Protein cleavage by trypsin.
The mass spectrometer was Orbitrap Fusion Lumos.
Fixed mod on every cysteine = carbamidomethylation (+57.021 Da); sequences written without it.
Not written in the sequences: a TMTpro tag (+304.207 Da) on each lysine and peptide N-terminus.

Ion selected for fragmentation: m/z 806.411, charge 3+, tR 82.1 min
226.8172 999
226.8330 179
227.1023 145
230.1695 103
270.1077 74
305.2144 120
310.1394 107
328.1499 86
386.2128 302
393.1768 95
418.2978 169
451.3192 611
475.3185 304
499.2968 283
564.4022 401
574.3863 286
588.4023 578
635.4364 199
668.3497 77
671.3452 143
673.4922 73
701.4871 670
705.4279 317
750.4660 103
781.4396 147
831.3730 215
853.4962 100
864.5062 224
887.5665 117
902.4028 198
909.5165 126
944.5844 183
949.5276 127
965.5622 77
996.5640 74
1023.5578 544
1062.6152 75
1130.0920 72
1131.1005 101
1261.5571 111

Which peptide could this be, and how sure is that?
1) GLLIWGPDSGSQACGDIGPGR [very strong, 99%]

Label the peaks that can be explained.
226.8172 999 none
226.8330 179 none
227.1023 145 none
230.1695 103 none
270.1077 74 internal GPD
305.2144 120 tag ion
310.1394 107 none
328.1499 86 none
386.2128 302 y4
393.1768 95 none
418.2978 169 none
451.3192 611 none
475.3185 304 b2
499.2968 283 y5
564.4022 401 none
574.3863 286 none
588.4023 578 b3
635.4364 199 none
668.3497 77 none
671.3452 143 y7
673.4922 73 a4
701.4871 670 b4
705.4279 317 none
750.4660 103 none
781.4396 147 none
831.3730 215 y8
853.4962 100 none
864.5062 224 none
887.5665 117 b5
902.4028 198 y9
909.5165 126 none
944.5844 183 b6
949.5276 127 none
965.5622 77 none
996.5640 74 none
1023.5578 544 none
1062.6152 75 none
1130.0920 72 none
1131.1005 101 none
1261.5571 111 y13

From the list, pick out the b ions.
b2, b3, b4, b5 and b6.